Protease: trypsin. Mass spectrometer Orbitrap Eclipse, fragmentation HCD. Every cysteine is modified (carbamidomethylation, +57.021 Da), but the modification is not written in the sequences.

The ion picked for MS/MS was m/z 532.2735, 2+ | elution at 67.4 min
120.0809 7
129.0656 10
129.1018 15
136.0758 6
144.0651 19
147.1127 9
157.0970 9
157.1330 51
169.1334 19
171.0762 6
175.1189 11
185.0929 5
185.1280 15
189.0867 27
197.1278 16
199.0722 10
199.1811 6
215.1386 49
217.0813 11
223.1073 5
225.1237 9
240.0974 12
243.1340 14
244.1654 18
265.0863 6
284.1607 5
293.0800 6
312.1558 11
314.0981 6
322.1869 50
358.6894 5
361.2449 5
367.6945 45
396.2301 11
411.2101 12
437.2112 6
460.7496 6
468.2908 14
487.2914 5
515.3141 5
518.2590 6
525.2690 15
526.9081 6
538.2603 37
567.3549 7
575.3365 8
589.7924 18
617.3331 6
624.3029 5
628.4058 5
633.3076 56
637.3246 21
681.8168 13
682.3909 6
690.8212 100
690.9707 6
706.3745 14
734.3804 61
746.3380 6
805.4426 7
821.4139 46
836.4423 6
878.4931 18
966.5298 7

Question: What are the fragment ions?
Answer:
- 175.1189: y1 +R
- 322.1869: y2 +F
- 437.2112: y3 +D
- 538.2603: y4 +T
- 637.3246: y5 +V
- 734.3804: y6 +P
- 367.6945: y6²⁺
- 821.4139: y7 +S
- 411.2101: y7²⁺
- 243.1340: b2 +EL
- 358.6894: y6-H2O²⁺
- 225.1237: b2-H2O
- 312.1558: b3-H2O
- 215.1386: a2
- 284.1607: internal SPV
- 120.0809: imm(F)

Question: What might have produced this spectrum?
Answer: {"ELSPVTDFR": "99%"}

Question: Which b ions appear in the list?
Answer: b2.

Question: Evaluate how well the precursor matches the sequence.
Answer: Theoretical m/z 532.2746; mass error -2.0 ppm.

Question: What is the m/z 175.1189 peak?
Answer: For m/z 175.1189, the assignment is y1: the last residue (R), charge 1+.

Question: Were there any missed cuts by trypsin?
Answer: There are none.